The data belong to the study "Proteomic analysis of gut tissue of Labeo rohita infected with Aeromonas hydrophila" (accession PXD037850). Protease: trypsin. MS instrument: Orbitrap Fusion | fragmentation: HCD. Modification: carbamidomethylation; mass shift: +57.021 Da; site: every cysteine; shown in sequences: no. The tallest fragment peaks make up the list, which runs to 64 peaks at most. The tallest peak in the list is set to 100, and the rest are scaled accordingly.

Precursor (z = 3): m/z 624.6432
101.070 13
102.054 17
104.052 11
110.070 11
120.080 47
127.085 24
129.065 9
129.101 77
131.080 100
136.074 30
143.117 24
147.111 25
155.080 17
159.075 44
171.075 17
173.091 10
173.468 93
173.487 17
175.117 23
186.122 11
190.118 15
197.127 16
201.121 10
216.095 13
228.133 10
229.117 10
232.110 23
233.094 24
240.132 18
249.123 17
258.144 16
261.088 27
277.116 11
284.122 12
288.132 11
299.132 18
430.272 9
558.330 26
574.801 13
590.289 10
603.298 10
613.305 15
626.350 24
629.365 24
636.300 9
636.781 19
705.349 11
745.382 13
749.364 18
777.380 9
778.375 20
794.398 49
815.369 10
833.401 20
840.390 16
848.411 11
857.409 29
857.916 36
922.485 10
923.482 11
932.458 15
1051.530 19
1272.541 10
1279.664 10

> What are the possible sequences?
SAGTFEEVEKPSTAYQK
Confidence: 0.90

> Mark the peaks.
- a2, 131.080
- y1-H2O, 129.101
- y7, 794.398
- F immonium, 120.080
- b2, 159.075
- y15(2+) iso1, 857.916
- Y immonium, 136.074
- y15(2+), 857.409
- y1, 147.111
- y13(2+), 778.375
- y9, 1051.530
- b4-H2O, 299.132
- E immonium, 102.054
- y2-NH3, 258.144
- Q immonium, 101.070
- b3, 216.095
- y15-H2O(2+), 848.411
- y8 iso1, 923.482
- y8, 922.485
- y7-NH3, 777.380

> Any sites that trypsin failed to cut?
Zero missed sites.

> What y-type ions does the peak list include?
y1, y7, y8, y9, y13 and y15.

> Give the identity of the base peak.
What appears at m/z 131.080 is a2, namely the first 2 residues (SA), charge 1+, minus CO.

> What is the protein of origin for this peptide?
Src substrate cortactin (H4Q32_014141, A0ABQ8LT24), residues 297 to 313; it is shared, with other genes numbering 1.